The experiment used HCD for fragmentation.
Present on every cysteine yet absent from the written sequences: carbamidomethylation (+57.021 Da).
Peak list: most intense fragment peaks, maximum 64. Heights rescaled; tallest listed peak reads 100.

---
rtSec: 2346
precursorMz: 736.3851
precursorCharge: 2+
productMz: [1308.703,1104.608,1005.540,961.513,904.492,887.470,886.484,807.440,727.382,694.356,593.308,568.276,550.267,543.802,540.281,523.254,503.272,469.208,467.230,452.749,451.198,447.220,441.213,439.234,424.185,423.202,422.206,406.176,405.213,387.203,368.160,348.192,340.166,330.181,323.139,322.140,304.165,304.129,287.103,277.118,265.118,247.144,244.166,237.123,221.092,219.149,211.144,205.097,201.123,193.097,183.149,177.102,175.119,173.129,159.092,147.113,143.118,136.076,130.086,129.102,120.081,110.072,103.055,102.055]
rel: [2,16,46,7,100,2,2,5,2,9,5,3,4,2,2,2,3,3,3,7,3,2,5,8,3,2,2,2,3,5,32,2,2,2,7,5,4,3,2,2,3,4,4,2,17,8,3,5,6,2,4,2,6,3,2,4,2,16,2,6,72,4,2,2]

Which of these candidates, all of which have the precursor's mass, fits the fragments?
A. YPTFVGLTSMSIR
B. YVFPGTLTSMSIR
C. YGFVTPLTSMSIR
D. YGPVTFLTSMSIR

Option C. Counting the matched b and y ions gives 5 for A, 5 for B, 14 for C and 6 for D.

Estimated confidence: high
Fragment ions: 120.081 -> immonium F, 136.076 -> immonium Y, 173.129 -> internal VT-CO, 175.119 -> y(1)+, 177.102 -> internal GF-CO, 183.149 -> internal PL-CO, 193.097 -> a(2)+, 201.123 -> internal VT, 205.097 -> internal GF, 211.144 -> internal PL, 219.149 -> internal FV-CO, 221.092 -> b(2)+, 247.144 -> internal FV, 304.165 -> internal GFV, 330.181 -> internal FVT-H2O, 340.166 -> a(3)+, 348.192 -> internal FVT, 368.160 -> b(3)+, 405.213 -> internal GFVT, 439.234 -> a(4)+, 452.749 -> y(8)++, 467.230 -> b(4)+, 503.272 -> y(9)++, 540.281 -> a(5)+, 543.802 -> y(10)-H2O++, 550.267 -> b(5)-H2O+, 568.276 -> b(5)+, 593.308 -> y(5)+, 694.356 -> y(6)+, 727.382 -> p-H2O++, 807.440 -> y(7)+, 886.484 -> y(8)-H2O+, 887.470 -> y(8)-NH3+, 904.492 -> y(8)+, 1005.540 -> y(9)+, 1104.608 -> y(10)+, 1308.703 -> y(12)+